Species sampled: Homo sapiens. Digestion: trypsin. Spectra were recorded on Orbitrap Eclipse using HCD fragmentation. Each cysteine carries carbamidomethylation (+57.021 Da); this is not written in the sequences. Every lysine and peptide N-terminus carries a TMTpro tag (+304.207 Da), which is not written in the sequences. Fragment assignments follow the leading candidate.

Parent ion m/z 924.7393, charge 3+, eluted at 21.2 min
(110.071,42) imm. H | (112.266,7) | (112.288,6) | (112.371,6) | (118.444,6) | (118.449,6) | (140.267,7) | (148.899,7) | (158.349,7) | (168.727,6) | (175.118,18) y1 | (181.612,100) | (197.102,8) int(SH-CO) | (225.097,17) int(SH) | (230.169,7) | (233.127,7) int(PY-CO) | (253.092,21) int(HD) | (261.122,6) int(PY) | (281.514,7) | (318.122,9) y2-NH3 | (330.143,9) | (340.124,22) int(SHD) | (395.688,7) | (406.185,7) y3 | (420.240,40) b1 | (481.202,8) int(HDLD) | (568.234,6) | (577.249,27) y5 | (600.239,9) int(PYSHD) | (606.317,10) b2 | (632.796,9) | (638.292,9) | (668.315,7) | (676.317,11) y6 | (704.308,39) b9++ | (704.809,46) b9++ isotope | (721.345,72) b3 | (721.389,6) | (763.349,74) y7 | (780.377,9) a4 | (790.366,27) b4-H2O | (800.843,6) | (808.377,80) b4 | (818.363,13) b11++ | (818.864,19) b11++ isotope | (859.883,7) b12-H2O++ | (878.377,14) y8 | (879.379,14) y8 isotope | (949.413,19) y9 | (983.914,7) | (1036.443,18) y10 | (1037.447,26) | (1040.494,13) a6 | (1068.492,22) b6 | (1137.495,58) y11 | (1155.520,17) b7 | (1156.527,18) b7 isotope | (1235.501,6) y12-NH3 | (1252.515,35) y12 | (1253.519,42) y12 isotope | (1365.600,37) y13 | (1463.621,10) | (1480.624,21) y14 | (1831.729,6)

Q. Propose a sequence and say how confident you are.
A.
* DWDSPYSHDLDTSADSVGNACR [0.99]